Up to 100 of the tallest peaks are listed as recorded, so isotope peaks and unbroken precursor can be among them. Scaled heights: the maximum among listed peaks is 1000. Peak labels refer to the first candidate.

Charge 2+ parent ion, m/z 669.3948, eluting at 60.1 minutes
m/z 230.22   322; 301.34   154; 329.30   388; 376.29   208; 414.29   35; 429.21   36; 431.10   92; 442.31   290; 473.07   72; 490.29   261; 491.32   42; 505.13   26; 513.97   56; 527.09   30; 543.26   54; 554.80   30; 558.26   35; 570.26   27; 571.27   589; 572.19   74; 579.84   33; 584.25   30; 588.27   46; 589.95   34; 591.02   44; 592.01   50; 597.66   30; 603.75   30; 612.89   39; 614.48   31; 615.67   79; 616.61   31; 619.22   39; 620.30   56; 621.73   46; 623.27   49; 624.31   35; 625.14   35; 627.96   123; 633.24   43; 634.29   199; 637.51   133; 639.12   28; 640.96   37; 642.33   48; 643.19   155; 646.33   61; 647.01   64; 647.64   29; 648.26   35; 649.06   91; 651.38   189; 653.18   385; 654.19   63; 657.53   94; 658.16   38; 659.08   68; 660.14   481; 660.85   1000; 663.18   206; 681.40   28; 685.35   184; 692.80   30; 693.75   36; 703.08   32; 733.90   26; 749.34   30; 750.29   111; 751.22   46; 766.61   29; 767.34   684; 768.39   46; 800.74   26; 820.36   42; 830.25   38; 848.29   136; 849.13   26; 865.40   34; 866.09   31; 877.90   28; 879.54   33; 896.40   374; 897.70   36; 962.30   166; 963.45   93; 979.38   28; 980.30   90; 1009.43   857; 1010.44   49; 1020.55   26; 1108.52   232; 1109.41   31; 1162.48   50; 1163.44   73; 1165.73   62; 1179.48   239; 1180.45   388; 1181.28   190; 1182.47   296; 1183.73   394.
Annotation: 376.29 is y1 +K[TMT6plex] | 490.29 is y2 +N | 653.18 is y3 +Y | 767.34 is y4 +N | 896.40 is y5 +E | 1009.43 is y6 +L | 329.30 is b1 +[TMT6plex]-V | 442.31 is b2 +L | 571.27 is b3 +E | 685.35 is b4 +N | 848.29 is b5 +Y | 750.29 is y4-NH3 | 414.29 is a2 | 543.26 is a3 | 660.14 is precursor-H2O²⁺ | 491.32 is y2 iso1 | 572.19 is b3 iso1 | 654.19 is y3 iso1 | 751.22 is y4-NH3 iso1 | 768.39 is y4 iso1 | 849.13 is b5 iso1 | 1010.44 is y6 iso1
Best match: [TMT6plex]-VLENYNK[TMT6plex]
Estimated probability: 99%
Other possibilities: none found
Modified residues: a TMT 6/10/11-plex tag on the N-terminus and a TMT 6/10/11-plex tag on K7
Calculated monoisotopic mass: 1336.7756 Da
Error: -0.4 ppm
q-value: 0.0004
Precursor neutral mass: 1336.775 Da

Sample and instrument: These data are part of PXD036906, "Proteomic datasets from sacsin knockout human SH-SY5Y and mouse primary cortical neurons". This sample is of Mus musculus origin. Proteolysis: trypsin. MS/MS fragmentation: CID. The fragment scans are low resolution (about ±0.5 m/z).